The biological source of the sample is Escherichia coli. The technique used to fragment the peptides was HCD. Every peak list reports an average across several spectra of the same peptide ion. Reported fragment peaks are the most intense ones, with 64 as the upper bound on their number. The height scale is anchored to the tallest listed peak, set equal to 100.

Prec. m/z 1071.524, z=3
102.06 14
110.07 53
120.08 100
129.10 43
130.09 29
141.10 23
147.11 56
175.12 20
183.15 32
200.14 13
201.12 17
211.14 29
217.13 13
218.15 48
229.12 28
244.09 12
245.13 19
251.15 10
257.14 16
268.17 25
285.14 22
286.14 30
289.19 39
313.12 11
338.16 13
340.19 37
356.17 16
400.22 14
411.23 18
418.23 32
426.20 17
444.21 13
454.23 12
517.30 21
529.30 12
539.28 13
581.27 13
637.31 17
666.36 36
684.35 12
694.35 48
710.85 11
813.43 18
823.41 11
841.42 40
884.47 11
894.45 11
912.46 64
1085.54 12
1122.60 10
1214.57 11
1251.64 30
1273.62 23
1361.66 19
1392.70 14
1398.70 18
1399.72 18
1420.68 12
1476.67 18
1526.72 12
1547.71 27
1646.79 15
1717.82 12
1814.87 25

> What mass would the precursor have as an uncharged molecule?
3211.550 Da, the result of (m/z minus 1.00728) times 3.

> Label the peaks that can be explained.
y1 +K: 147.11
y2 +A: 218.15
y3 +A: 289.19
y4 +E: 418.23
y5 +V: 517.30
y11: 1214.57
y12 +F: 1361.66
y13 +D: 1476.67
y14 +A: 1547.71
y15 +V: 1646.79
y16 +A: 1717.82
y17 +P: 1814.87
b2 +LD: 229.12
b3 +G: 286.14
b5 +AS: 444.21
b7 +LH: 694.35
b8 +F: 841.42
b9 +A: 912.46
b11 +PL: 1122.60
b12 +E: 1251.64
b13 +F: 1398.70
y1-H2O: 129.10
y1-NH3: 130.09
y2-H2O: 200.14
y4-H2O: 400.22
b5-H2O: 426.20
b6-H2O: 539.28
b8-H2O: 823.41
b9-H2O: 894.45
a2: 201.12
a7: 666.36
a8: 813.43
a9: 884.47
internal PL-CO: 183.15
internal PL: 211.14
internal FP-CO: 217.13
internal DGA: 244.09
internal FP: 245.13
internal LH: 251.15
internal HF-CO: 257.14
internal PAV: 268.17
internal HF: 285.14
internal PLE: 340.19
internal HFA: 356.17
internal APLE: 411.23
internal PAVAD: 454.23
imm(E): 102.06
imm(H): 110.07
imm(F): 120.08
b13 13C: 1399.72

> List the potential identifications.
1. LDGASLHFAPLEFPAVADFEC[Carbamidomethyl]TTALVEAAK and a sodium ion in place of a proton (+21.982 Da), position not fixed by the fragments	0.99

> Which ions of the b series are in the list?
b2, b3, b5, b7, b8, b9, b11, b12 and b13.

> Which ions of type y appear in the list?
y1, y2, y3, y4, y5, y11, y12, y13, y14, y15, y16 and y17.

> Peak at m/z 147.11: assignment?
For m/z 147.11, the assignment is y1: the last residue (K), charge 1+.